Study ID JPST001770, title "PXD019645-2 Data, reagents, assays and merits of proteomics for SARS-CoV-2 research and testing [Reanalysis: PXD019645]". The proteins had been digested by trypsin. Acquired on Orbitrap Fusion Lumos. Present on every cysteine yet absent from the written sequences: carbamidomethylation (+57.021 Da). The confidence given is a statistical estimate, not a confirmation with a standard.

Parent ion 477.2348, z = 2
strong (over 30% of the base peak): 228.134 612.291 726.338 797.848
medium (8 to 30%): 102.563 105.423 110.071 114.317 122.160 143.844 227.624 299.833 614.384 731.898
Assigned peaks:
ion	m/z
y5	612.291
y6	726.338
b2	228.134
H immonium	110.071
Interpretation: INNPACHK, probability 0.90
Modified residues: only the fixed ones | Theoretical neutral mass: 952.4549 Da | Mass error: +0.2 ppm | Share of listed intensity explained: 48% | Cleavages seen: 2 of 7 | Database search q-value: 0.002